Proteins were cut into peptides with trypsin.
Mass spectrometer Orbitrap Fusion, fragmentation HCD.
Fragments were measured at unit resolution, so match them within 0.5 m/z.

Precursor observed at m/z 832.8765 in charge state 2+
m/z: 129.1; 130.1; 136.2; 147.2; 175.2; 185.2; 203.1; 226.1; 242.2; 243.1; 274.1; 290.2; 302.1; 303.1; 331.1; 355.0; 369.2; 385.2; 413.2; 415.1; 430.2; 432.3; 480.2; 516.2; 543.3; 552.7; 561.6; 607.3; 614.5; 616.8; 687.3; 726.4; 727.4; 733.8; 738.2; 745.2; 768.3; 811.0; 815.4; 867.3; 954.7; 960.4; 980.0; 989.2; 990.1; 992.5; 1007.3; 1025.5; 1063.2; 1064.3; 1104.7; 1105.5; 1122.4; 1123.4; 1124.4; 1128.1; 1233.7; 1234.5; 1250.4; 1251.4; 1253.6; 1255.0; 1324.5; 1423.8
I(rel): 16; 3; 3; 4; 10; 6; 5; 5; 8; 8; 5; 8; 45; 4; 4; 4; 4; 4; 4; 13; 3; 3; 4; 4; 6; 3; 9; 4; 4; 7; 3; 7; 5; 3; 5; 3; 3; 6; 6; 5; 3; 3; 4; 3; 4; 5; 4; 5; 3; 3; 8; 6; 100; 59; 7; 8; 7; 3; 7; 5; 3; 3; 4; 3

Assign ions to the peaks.
- y1, 175.2
- b2, 203.1
- a3, 274.1
- y2, 290.2
- b3, 302.1
- b4, 415.1
- b5, 543.3
- y10²⁺, 561.6
- y5, 607.3
- y6, 738.2
- y7, 867.3
- y9, 1025.5
- y10, 1122.4
- y10 iso1, 1123.4
- y11, 1250.4
- y11 iso1, 1251.4

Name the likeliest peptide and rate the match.
SDVLQPGTEMTTDDR (confidence 99%)

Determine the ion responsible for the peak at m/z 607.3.
mz=607.3; ion=y5; description=the last 5 residues (TTDDR), charge 1+

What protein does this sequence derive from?
MGC80413 protein (sec24c.S, Q641I5), residues 946 to 960 (not unique: other genes encoding it, 1).

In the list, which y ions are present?
y1, y2, y5, y6, y7, y9, y10 and y11.